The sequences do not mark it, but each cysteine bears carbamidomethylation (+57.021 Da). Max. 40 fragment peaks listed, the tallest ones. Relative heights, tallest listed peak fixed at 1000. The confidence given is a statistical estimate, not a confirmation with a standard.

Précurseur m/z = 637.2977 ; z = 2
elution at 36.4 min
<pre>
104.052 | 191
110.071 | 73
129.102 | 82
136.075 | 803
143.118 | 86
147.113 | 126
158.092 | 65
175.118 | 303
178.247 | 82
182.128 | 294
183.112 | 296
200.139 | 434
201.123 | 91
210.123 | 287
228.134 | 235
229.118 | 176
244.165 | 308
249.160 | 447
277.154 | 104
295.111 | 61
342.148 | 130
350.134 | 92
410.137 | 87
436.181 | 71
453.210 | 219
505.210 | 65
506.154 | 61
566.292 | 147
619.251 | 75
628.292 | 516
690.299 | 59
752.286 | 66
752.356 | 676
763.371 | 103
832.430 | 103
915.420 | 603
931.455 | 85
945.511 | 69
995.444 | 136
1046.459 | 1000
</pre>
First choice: QVMYDAIYDR
Estimated probability: 0.99
Modifications: none | Chemical formula: C56H84N14O18S | Calculated monoisotopic mass: 1272.5809 Da | Share of listed intensity explained: 74% | Bonds covered: 6 of 9 | Residues whose order the peaks leave open: Q1-V2, D5-A6, Y8-D9
Marked peaks: Imm-M = 104.05 | Imm-Y = 136.08 | y1-NH3 = 158.09 | y1 = 175.12 | a2 = 200.14 | b2-H2O = 210.12 | b2 = 228.13 | internal IY-CO = 249.16 | internal IY = 277.15 | internal MY = 295.11 | b3-NH3 = 342.15 | internal YDA = 350.13 | internal MYD = 410.14 | y3-NH3 = 436.18 | y3 = 453.21 | b4-NH3 = 505.21 | y4 = 566.29 | b5-H2O = 619.25 | p-H2O^2 = 628.29 | y6 = 752.36 | y7 = 915.42 | y8 = 1046.46

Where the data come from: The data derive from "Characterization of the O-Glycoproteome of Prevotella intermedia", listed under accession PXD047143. Material from Prevotella intermedia ATCC 25611 = DSM 20706 was analysed. Sample conditions: strain: ATCC 25611. For digestion, trypsin was used. Instrument for these spectra: Orbitrap Fusion Lumos.